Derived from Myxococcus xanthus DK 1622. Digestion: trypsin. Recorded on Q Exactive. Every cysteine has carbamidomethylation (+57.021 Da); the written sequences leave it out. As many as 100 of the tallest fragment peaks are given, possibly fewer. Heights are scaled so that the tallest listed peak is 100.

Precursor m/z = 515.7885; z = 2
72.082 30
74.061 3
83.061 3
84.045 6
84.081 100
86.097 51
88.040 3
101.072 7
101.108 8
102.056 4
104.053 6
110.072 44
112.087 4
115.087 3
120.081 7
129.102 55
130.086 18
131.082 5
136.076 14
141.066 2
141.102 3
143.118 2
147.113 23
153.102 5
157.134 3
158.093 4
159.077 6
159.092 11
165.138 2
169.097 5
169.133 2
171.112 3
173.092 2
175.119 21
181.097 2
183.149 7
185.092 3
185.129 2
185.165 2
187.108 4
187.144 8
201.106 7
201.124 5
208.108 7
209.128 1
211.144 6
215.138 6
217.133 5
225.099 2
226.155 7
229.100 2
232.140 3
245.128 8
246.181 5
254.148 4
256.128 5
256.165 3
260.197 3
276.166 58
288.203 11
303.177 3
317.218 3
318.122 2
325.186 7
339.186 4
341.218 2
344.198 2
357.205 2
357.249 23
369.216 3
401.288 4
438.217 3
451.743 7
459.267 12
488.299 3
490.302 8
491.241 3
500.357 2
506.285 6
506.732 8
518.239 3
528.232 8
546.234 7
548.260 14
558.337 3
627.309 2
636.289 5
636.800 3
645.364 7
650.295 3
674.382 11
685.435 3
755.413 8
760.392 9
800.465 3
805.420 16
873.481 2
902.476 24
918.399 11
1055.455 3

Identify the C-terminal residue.
Arginine [R].

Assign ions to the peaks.
175.12	y1 +R
276.17	y2 +T
674.38	y6
805.42	y7 +M
902.48	y8 +P
451.74	y8^2
226.16	b2 +KP
755.41	b7
158.09	y1-17
209.13	b2-17
339.19	b3-18
101.11	a1
74.06	Imm-T
84.08	Imm-K-17
86.10	Imm-L/I
88.04	Imm-D
104.05	Imm-M
112.09	Imm-R-17

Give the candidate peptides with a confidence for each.
KPMGLLDTR (99%)
Looks chimeric with: MREELGSDHPFVK [z=3] - y1 147.11, y2 246.18, y4 490.30, b4 546.23, b8 918.40, b9 1055.46